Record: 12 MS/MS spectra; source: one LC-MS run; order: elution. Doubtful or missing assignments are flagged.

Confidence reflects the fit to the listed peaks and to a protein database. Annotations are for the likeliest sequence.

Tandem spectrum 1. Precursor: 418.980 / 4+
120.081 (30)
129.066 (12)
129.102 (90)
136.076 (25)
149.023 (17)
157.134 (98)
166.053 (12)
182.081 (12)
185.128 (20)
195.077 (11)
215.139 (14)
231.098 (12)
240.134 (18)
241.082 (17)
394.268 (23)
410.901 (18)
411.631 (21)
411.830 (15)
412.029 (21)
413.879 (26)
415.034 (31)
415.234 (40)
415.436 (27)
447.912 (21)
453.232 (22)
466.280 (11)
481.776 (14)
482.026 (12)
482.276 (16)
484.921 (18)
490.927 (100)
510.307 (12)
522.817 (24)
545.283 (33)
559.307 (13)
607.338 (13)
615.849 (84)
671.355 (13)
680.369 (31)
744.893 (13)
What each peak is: 394.27 -> y6++, 522.82 -> y8++ +QE, 615.85 -> y10++ +GE, 410.90 -> y10+++, 680.37 -> y11++ +E, 744.89 -> y12++ +E, 185.13 -> b2 +AI, 607.34 -> y10-NH3++, 157.13 -> a2
Call: AIEEGEQEKRKRSL (0.90)
Formula: C69H121N23O25
Intensity explained: 31%
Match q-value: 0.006
Protein's organism: Homo sapiens

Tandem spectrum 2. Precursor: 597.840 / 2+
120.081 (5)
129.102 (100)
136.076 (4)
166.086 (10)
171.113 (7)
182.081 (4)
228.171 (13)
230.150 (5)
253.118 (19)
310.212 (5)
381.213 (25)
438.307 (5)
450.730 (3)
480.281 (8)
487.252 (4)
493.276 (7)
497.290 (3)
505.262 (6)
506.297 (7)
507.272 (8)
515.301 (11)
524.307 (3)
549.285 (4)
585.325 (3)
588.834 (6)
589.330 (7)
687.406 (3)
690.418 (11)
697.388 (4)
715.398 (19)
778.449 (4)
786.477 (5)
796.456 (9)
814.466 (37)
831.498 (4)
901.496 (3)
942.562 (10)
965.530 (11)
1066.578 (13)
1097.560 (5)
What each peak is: 166.09 -> y1 +F, 253.12 -> y2 +S, 381.21 -> y3 +K, 1066.58 -> y9, 814.47 -> b7, 942.56 -> b8 +K, 515.30 -> b9++ +S, 796.46 -> b7-H2O, 506.30 -> b9-H2O++, 786.48 -> a7, 588.83 -> p-H2O++, 589.33 -> p-NH3++, 120.08 -> Imm-F
Call: KDDLTKLKSF (0.90)
Formula: C54H91N13O17
Intensity explained: 39%
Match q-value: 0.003
Protein's organism: Homo sapiens
Likely co-fragmented peptide: KTSTSPIVKSF (2+), giving 230.15 -> b2, 480.28 -> y4, 505.26 -> b5, 690.42 -> y6, 715.40 -> b7, 965.53 -> y9

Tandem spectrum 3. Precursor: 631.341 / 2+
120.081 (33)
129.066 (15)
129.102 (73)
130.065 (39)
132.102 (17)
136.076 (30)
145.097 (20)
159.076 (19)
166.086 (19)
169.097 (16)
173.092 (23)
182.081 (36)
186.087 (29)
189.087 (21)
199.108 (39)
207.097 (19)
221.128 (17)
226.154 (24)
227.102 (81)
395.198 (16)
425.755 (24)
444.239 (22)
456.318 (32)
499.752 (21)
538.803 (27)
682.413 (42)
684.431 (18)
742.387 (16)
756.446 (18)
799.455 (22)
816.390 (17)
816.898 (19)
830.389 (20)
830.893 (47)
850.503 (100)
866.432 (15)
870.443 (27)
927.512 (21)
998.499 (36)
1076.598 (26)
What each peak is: 132.10 -> y1 +L, 456.32 -> y4 +PKV, 682.41 -> y6 +PE, 850.50 -> y8 +PA, 425.76 -> y8++, 1076.60 -> y10 +PE, 538.80 -> y10++, 186.09 -> b2 +AN
Call: ANPEPAPEPKVL (0.90)
Formula: C57H92N14O18
Intensity explained: 26%
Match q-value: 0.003
Protein's organism: Homo sapiens

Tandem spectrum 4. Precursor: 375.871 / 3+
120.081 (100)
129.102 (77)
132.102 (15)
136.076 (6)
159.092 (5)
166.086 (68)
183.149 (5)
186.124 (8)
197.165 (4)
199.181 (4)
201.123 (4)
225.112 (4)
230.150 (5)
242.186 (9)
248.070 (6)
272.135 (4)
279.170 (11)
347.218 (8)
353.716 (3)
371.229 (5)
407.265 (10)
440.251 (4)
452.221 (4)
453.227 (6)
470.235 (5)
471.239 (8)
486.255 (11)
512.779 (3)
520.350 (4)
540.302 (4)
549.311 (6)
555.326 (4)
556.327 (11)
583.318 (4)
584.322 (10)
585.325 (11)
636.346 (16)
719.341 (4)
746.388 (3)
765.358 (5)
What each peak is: 132.10 -> y1 +L, 279.17 -> y2 +F, 407.27 -> y3 +K, 520.35 -> y4 +I, 512.78 -> y8++, 230.15 -> b2 +TK, 159.09 -> b3++ +S, 719.34 -> b6 +C(+57.02)EI, 371.23 -> internal EIK, 120.08 -> Imm-F
Call: TKSC(+57.02)EIKFL (0.99)
Formula: C50H84N12O15S
Intensity explained: 33%
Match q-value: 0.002
Protein's organism: Homo sapiens

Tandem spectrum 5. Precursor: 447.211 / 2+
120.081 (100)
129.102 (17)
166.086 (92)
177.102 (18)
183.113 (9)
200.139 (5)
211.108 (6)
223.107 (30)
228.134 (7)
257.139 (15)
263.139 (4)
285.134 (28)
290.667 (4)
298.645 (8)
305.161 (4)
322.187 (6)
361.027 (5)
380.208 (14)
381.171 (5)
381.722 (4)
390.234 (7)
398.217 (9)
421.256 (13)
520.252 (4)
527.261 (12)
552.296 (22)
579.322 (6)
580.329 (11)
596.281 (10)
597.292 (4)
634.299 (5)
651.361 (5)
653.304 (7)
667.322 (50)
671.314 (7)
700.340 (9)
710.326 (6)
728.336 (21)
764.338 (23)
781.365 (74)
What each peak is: 166.09 -> y1 +F, 223.11 -> y2 +G, 285.13 -> b2 +HF, 398.22 -> b3 +L, 527.26 -> b4 +E, 671.31 -> b6 +SG, 728.34 -> b7 +G, 380.21 -> b3-H2O, 596.28 -> b5-H2O, 298.65 -> b5-H2O++, 653.30 -> b6-H2O, 710.33 -> b7-H2O, 257.14 -> a2, 700.34 -> a7, 120.08 -> Imm-F
Call: HFLESGGF (0.85)
Formula: C42H56N10O12
Intensity explained: 54%
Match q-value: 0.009
Protein's organism: Homo sapiens
Likely co-fragmented peptide: INDMVRF (2+), giving 228.13 -> b2, 322.19 -> y2, 421.26 -> y3, 552.30 -> y4, 667.32 -> y5, 781.37 -> y6

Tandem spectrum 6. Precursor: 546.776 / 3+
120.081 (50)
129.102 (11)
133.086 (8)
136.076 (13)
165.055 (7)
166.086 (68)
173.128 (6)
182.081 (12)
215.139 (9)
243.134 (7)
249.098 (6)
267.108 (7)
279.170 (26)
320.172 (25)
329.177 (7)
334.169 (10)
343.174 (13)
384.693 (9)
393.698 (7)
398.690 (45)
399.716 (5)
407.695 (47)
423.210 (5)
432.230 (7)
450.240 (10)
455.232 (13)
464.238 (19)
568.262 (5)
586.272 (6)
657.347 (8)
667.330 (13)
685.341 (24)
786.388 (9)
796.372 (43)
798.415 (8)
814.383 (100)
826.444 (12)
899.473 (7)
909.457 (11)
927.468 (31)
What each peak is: -
Call: no confident match

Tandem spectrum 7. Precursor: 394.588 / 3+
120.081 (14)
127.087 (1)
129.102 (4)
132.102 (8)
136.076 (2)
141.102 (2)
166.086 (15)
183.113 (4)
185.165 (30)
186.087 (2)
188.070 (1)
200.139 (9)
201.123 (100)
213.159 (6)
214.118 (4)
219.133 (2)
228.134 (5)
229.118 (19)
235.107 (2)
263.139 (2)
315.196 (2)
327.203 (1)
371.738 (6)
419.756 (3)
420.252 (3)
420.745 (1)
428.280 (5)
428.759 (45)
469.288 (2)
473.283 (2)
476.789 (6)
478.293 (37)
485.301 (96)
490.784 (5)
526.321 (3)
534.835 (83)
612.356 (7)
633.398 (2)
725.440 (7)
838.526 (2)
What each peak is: 132.10 -> y1 +L, 473.28 -> y4 +NAR, 315.20 -> y5++ +R, 371.74 -> y6++ +I, 428.28 -> y7++ +L, 485.30 -> y8++ +N, 534.84 -> y9++ +V, 213.16 -> b2 +IV, 327.20 -> b3 +N, 612.36 -> y5-NH3, 725.44 -> y6-NH3, 838.53 -> y7-NH3, 476.79 -> y8-NH3++, 526.32 -> y9-NH3++, 185.17 -> a2, 186.09 -> internal NA, 200.14 -> internal NL-CO, 214.12 -> internal VN, 228.13 -> internal NL
Call: IVNLIRNARL (0.99)
Formula: C52H96N18O13
Intensity explained: 52%
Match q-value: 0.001
Protein's organism: Homo sapiens

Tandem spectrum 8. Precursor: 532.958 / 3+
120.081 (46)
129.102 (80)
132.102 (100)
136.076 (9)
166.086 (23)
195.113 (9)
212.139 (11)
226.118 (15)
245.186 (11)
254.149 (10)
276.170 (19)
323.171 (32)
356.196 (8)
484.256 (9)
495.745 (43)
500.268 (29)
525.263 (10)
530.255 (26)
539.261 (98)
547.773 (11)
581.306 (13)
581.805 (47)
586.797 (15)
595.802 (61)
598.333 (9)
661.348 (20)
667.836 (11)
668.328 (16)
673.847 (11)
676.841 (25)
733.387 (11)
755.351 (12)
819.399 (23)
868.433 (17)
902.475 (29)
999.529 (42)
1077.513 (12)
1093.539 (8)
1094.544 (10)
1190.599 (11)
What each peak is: 132.10 -> y1 +L, 245.19 -> y2 +L, 902.48 -> y8, 999.53 -> y9 +P, 500.27 -> y9++, 661.35 -> y12++ +PPQ, 276.17 -> b2 +FK, 598.33 -> b5 +PPQ, 676.84 -> b12++, 733.39 -> b13++ +L, 356.20 -> b3-NH3, 581.31 -> b5-NH3, 667.84 -> b12-H2O++, 668.33 -> b12-NH3++, 323.17 -> internal PPQ, 120.08 -> Imm-F
Call: FKPPQPPARMDSLL (0.90)
Formula: C73H117N19O19S
Intensity explained: 42%
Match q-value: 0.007
Protein's organism: Homo sapiens

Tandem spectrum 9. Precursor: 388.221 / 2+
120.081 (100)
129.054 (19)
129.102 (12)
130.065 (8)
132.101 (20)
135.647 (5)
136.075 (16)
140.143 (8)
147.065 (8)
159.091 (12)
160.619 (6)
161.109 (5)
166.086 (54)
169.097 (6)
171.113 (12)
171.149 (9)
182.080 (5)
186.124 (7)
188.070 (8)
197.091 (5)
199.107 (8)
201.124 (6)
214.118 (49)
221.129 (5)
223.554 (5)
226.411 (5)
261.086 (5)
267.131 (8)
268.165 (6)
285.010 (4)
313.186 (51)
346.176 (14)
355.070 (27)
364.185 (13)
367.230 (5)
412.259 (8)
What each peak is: 166.09 -> y1 +F, 267.13 -> y2 +T, 364.19 -> y3 +P, 214.12 -> b2 +VN, 313.19 -> b3 +V, 412.26 -> b4 +V, 346.18 -> y3-H2O, 197.09 -> b2-NH3, 186.12 -> a2, 171.11 -> internal PT-CO, 199.11 -> internal PT, 120.08 -> Imm-F
Call: VNVVPTF (0.90)
Formula: C37H58N8O10
Intensity explained: 61%
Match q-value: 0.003
Protein's organism: Homo sapiens

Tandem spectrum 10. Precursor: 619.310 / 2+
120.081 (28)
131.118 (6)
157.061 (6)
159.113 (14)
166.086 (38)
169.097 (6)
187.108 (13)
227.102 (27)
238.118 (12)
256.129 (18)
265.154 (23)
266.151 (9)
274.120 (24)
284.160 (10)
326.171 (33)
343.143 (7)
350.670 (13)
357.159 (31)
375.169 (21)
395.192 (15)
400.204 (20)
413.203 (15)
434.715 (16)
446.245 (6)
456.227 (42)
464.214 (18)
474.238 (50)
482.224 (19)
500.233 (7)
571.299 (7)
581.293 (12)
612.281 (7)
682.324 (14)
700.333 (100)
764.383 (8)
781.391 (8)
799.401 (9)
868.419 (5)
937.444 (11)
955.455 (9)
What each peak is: -
Call: no confident match

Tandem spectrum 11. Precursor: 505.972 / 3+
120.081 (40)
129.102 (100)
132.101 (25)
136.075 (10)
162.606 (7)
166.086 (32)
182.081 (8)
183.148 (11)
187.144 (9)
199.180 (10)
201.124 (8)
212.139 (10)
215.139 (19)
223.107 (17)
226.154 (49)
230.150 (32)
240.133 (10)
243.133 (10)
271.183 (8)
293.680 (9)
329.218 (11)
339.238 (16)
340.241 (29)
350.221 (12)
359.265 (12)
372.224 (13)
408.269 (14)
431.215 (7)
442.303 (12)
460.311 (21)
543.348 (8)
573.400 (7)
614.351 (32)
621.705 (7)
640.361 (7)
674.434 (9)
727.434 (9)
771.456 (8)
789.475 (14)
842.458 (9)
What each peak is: 132.10 -> y1 +L, 359.27 -> y3 +KV, 460.31 -> y4 +T, 573.40 -> y5 +L, 674.43 -> y6 +T, 789.48 -> y7 +D, 243.13 -> b2 +LE, 614.35 -> b6, 727.43 -> b7 +L, 842.46 -> b8 +D, 442.30 -> y4-H2O, 771.46 -> y7-H2O, 215.14 -> a2, 329.22 -> internal TKV, 372.22 -> internal KSGV, 431.22 -> internal DTLT
Call: LEKSGVLDTLTKVL (0.99)
Formula: C68H122N16O22
Intensity explained: 32%
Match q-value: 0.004
Protein's organism: Homo sapiens

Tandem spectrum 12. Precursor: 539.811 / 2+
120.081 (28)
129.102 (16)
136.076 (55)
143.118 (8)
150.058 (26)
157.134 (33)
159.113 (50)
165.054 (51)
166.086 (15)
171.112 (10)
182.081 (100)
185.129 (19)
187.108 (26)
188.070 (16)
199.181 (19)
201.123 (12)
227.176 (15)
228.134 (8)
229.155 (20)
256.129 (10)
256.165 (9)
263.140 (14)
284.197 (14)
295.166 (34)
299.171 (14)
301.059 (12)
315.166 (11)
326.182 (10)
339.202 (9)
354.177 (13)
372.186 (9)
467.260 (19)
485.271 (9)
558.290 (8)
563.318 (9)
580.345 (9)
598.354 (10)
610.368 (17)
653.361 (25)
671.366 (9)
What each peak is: 182.08 -> y1 +Y, 295.17 -> y2 +I, 187.11 -> b2 +SV, 558.29 -> b6, 671.37 -> b7 +I, 256.13 -> b3-H2O, 653.36 -> b7-H2O, 159.11 -> a2, 284.20 -> internal GII, 299.17 -> internal QGI, 315.17 -> internal SVQ, 372.19 -> internal SVQG, 136.08 -> Imm-Y
Call: SVSVQGIIIY (0.95)
Formula: C50H83N11O15
Intensity explained: 46%
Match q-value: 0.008
Protein's organism: Homo sapiens

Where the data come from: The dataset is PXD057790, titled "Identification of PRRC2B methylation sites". Organism of origin: Homo sapiens. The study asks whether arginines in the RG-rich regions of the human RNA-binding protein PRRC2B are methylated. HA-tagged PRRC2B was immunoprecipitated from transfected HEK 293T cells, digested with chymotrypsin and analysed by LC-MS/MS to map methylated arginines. Anti-HA immunoprecipitation from HEK 293T cells; S-trap digestion with chymotrypsin, reduction and alkylation, Oasis HLB cleanup; nanoAcquity nanoLC on Q Exactive Plus, DDA Top10; Proteome Discoverer search for arginine methylation. Experimental condition: strain: HEK 293T; extract: chymotrypsin digest. The peptides come from proteins digested with chymotrypsin. The technique used to fragment the peptides was HCD.